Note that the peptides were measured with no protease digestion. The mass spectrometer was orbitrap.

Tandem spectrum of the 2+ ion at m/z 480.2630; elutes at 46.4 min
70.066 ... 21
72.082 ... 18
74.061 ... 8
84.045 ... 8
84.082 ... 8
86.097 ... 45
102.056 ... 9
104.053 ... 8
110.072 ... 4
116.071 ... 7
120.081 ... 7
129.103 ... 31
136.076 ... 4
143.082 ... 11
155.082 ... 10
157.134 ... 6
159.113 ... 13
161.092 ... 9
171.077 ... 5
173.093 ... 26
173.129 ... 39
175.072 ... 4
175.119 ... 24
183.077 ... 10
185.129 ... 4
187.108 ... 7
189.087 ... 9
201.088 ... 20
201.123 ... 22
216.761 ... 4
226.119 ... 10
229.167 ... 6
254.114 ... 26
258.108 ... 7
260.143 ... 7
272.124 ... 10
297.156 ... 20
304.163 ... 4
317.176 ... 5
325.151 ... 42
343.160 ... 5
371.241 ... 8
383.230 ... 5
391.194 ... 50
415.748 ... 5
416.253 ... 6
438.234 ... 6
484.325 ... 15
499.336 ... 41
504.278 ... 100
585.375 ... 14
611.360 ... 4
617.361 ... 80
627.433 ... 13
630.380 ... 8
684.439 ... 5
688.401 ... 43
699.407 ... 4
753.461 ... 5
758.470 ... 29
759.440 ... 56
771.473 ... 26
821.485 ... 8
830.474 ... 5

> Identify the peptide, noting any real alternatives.
EAAALLSER, 99%

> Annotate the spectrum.
imm. E-H2O at 84.045, imm. L/I at 86.097, a1 at 102.056, int. AA at 143.082, int. AL-CO at 157.134, a2 at 173.093, int. LS-CO at 173.129, y1 at 175.119, b2-H2O at 183.077, int. AL at 185.129, b2 at 201.088, int. LS at 201.123, b3-H2O at 254.114, b3 at 272.124, y2 at 304.163, b4-H2O at 325.151, b4 at 343.160, y3 at 391.194, b5-H2O at 438.234, y4 at 504.278, y5 at 617.361, y6 at 688.401, y7 at 759.440, y8 at 830.474